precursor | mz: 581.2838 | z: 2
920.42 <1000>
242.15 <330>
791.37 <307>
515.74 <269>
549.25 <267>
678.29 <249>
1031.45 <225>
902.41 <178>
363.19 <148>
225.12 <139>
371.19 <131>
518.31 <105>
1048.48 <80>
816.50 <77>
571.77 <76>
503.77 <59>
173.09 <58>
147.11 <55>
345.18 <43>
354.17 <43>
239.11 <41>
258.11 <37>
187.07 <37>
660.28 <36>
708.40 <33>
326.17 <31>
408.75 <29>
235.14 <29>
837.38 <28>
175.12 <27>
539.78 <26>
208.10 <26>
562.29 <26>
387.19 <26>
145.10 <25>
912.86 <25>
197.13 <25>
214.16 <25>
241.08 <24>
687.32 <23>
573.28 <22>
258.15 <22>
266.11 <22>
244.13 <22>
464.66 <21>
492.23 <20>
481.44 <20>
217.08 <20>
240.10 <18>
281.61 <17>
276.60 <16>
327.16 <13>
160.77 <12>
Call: LQELEGESEK (confident)
Mods: none; Calculated mass: 1160.5561 Da; Error: -2.6 ppm; Matched intensity: 79%; Bond coverage: 8 of 9; Residues whose order the peaks leave open: S8-E9
Ion assignments:
920.42 <1000> y8
242.15 <330> b2
791.37 <307> y7
515.74 <269> y9-H2O²⁺
549.25 <267> y5
678.29 <249> y6
1031.45 <225> y9-NH3
902.41 <178> y8-H2O
363.19 <148> y3
225.12 <139> b2-NH3
371.19 <131> b3
518.31 <105> unassigned
1048.48 <80> y9
816.50 <77> unassigned
571.77 <76> unassigned
503.77 <59> unassigned
173.09 <58> unassigned
147.11 <55> y1
345.18 <43> y3-H2O
354.17 <43> b3-NH3
239.11 <41> unassigned
258.11 <37> int(QE)
187.07 <37> int(EG)
660.28 <36> y6-H2O
708.40 <33> unassigned
326.17 <31> unassigned
408.75 <29> unassigned
235.14 <29> unassigned
837.38 <28> unassigned
175.12 <27> unassigned
539.78 <26> unassigned
208.10 <26> unassigned
562.29 <26> unassigned
387.19 <26> y7-H2O²⁺
145.10 <25> unassigned
912.86 <25> unassigned
197.13 <25> unassigned
214.16 <25> a2
241.08 <24> unassigned
687.32 <23> unassigned
573.28 <22> unassigned
258.15 <22> y2-H2O
266.11 <22> unassigned
244.13 <22> unassigned
464.66 <21> unassigned
492.23 <20> y4
481.44 <20> unassigned
217.08 <20> int(ES)
240.10 <18> int(QE-H2O)
281.61 <17> unassigned
276.60 <16> unassigned
327.16 <13> unassigned
160.77 <12> unassigned

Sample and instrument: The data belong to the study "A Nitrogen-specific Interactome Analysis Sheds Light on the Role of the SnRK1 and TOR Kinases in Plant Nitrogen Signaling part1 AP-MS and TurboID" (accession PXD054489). The sample was obtained from Arabidopsis thaliana. The sample was digested using trypsin. MS instrument: Q Exactive.